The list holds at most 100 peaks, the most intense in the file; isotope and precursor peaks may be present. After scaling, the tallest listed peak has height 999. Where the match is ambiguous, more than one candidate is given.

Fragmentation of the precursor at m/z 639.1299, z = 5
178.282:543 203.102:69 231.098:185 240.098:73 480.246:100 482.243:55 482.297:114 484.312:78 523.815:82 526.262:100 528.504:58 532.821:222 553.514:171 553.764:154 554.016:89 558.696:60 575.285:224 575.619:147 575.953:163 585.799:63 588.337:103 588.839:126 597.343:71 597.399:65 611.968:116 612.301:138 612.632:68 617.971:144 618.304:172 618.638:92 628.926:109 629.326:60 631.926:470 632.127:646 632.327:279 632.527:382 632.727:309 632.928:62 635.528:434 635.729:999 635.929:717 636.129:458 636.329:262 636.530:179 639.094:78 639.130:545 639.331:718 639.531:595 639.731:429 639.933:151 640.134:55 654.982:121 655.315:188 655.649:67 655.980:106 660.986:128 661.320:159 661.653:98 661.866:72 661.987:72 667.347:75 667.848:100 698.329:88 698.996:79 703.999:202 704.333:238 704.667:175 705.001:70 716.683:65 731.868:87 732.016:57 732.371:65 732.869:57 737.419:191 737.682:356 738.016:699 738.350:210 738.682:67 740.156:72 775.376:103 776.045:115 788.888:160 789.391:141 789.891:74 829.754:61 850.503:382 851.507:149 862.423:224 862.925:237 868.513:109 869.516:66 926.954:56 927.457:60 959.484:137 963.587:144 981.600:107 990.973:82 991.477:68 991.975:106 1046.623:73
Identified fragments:
635.729  precursor-NH3^5
639.331  precursor^5 M+1
635.929  precursor-NH3^5 M+1
738.016  y18+++ M+1
639.531  precursor^5 M+2
639.130  precursor^5
636.129  precursor-NH3^5 M+2
635.528  precursor-H2O^5
639.731  precursor^5 M+3
850.503  b8-H2O+
737.682  y18+++
636.329  precursor-NH3^5 M+3
704.333  y17+++ M+1
575.285  y14+++
532.821  b10-H2O++
738.350  y18+++ M+2
703.999  y17+++
737.419  b7-H2O+
704.667  y17+++ M+2
618.304  y15+++ M+1
575.953  y14+++ M+2
788.888  y13++
661.320  y16+++ M+1
851.507  b8-H2O+ M+1
575.619  y14+++ M+1
963.587  b9-H2O+
617.971  y15+++
789.391  y13++ M+1
959.484  y8+
660.986  y16+++
482.297  b9-H2O++
868.513  b8+
981.600  b9+
991.975  y16++ M+2
775.376  y19+++
480.246  y8++
526.262  y13+++
667.848  y11++ M+1
661.653  y16+++ M+2
618.638  y15+++ M+2
731.868  y12++
990.973  y16++
484.312  LKLE internal
667.347  y11++
789.891  y13++ M+2
661.987  y16+++ M+3
661.866  b12-H2O++
597.343  b11-H2O++
705.001  y17+++ M+3
991.477  y16++ M+1
738.682  y18+++ M+3
869.516  b8+ M+1
732.371  y12++ M+1
732.869  y12++ M+2
Peptide call: EAALKLELLTEEQFNEM(+15.99)VKPEDM(+15.99)VKPK (prob. 90%)
PTMs: oxidation on M17 and oxidation on M23
Theoretical neutral mass: 3190.6142 Da
Precursor mass error: -0.3 ppm
Bond coverage: 10 of 26
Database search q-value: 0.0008
From protein: Fumarate hydratase class II (fumC, P07343)
Residues: 435-461
Protein's organism: Bacillus subtilis
Order not fixed by the main ion series: E1-L8, M17-K19, P20-K27

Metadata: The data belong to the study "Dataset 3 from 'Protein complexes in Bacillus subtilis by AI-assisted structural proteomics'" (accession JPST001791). Origin (species): Bacillus subtilis subsp. subtilis str. 168. Cells crosslinked in suspension with DSSO, lysed; soluble proteome fractionated by protein SEC into pools; tryptic digestion; crosslinked peptides enriched by SCX and separated by peptide SEC; Orbitrap Fusion Lumos or Q Exactive HF LC-MS/MS. For digestion, trypsin was used. The peptides were measured on Orbitrap Fusion Lumos.